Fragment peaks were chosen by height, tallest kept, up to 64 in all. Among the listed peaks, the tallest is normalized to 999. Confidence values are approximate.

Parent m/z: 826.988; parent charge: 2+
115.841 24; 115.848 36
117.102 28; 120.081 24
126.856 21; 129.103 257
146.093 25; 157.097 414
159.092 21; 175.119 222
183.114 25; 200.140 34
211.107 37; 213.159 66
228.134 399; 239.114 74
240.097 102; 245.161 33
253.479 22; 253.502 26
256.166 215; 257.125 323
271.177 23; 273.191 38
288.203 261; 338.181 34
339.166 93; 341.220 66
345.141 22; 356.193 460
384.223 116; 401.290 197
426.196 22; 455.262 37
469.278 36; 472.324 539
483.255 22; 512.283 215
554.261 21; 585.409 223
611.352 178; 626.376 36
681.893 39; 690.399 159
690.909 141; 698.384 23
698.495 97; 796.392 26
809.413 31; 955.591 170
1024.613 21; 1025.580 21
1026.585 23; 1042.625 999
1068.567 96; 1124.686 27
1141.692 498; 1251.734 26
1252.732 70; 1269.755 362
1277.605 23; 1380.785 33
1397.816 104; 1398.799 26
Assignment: (+42.01)-IVQEVSEQLIALLR
How sure: favoured
Other candidates: (+42.01)-IVEQVSEQLIALLR (outside chance)
Observed mass: 1651.961 Da
Peaks accounted for (top candidate): 1042.625 -> y9, 472.324 -> y4, 1141.692 -> y10, 228.134 -> int. VQ, 288.203 -> y2, 585.409 -> y5, 175.119 -> y1, 401.290 -> y3, 611.352 -> b5, 955.591 -> y8, 690.909 -> y12-H2O(2+), 698.495 -> y6, 1068.567 -> b9, 1252.732 -> y11-H2O, 200.140 -> int. VQ-CO, 1380.785 -> y12-H2O, 809.413 -> b7-H2O, 1124.686 -> y10-NH3, 1398.799 -> y12, 698.384 -> b6, 271.177 -> y2-NH3, 1026.585 -> y9-NH3 M+1, 345.141 -> int. SEQ, 1025.580 -> y9-NH3, 1024.613 -> y9-H2O

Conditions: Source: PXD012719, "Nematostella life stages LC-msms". The sample material stems from Nematostella vectensis. The digest was prepared with trypsin. Data were collected with HCD fragmentation on Q Exactive.